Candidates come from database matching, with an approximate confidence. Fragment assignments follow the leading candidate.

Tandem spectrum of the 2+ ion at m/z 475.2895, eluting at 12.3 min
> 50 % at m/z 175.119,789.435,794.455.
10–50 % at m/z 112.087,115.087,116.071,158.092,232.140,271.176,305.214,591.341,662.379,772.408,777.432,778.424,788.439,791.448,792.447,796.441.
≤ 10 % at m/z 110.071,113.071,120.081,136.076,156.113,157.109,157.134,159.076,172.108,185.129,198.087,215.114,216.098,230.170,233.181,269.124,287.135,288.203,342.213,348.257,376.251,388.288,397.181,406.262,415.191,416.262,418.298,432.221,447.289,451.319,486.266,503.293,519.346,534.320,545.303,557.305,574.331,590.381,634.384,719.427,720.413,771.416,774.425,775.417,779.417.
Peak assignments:
175.119: y1 +R
288.203: y2 +L
416.262: y4 +GA
503.293: y5 +S
574.331: y6 +A
376.251: b1 +[+304.2071]-A
447.289: b2 +A
534.320: b3 +S
591.341: b4 +G
662.379: b5 +A
157.109: y1-H2O
158.092: y1-NH3
271.176: y2-NH3
342.213: y3-NH3
486.266: y5-NH3
557.305: y6-NH3
348.257: a1
634.384: a5
198.087: internal-ASG-H2O
216.098: internal-ASG
287.135: internal-ASGA
112.087: immonium R-NH3
305.214: tag ion
Call: [+304.2071]-AASGALR (confidence 99%)
Modifications: a TMTpro tag on the N-terminus; Elemental formula: C34[13C]7H73N11[15N]2O12; Precursor mass error: -3.4 ppm; Intensity explained: 40%; Bonds covered: 6 of 6; From protein: Catenin delta-1 (CTNND1, O60716); Residues: 729-735; Stretches of unproven order: none

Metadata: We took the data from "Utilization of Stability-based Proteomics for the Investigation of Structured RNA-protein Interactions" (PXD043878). Taxonomy: Homo sapiens. Sample details: strain: LNCaP; material: nuclear lysate. The protease used was trypsin. The fragmentation method was HCD, and the measurements were made on Orbitrap Exploris 480.